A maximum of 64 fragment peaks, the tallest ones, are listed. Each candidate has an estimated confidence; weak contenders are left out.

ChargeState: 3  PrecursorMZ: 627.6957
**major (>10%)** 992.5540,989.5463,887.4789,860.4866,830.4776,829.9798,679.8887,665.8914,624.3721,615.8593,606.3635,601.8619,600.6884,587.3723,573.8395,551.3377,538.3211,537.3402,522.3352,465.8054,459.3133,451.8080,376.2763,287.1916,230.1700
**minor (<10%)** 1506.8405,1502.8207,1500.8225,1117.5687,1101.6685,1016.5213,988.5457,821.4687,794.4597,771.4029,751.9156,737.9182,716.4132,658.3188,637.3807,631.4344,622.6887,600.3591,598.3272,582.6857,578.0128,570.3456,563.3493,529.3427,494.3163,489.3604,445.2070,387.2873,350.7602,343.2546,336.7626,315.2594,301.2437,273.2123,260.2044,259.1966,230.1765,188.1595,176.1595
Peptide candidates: {"[+229.1629]-LK[+229.1629]TEGNEQM[+15.9949]K[+229.1629]": "99%"}
Elemental formula: C72[13C]12H144N17[15N]3O25S
Monoisotopic mass: 1880.0646 Da
Precursor mass error: +0.4 ppm
Cleavages seen: 8 of 9
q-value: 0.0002
Protein's organism: Rattus norvegicus
Stretches of unproven order: T3-E4
Marked peaks:
- tag ion, 230.1700
- a(1)+, 315.2594
- b(1)+, 343.2546
- b(2)++, 350.7602
- y(1)+, 376.2763
- y(2)-CH4SO+, 459.3133
- b(4)++, 465.8054
- b(5)++, 494.3163
- b(6)++, 551.3377
- y(3)-CH4SO+, 587.3723
- precursor-CH4SO+++, 606.3635
- b(7)++, 615.8593
- b(8)++, 679.8887
- y(4)-CH4SO+, 716.4132
- y(6)-CH4SO+, 887.4789
- y(7)-CH4SO+, 1016.5213
- b(6)+, 1101.6685
- y(8)-CH4SO+, 1117.5687

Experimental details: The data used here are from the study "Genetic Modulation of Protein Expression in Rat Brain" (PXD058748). Sample organism: Rattus norvegicus. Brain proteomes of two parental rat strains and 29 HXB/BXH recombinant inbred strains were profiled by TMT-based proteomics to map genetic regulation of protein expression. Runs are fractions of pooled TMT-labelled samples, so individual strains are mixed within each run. The sample: material: whole brain. The proteins were cleaved with trypsin. The peptide ions were fragmented by HCD; the mass spectrometer was Orbitrap Fusion.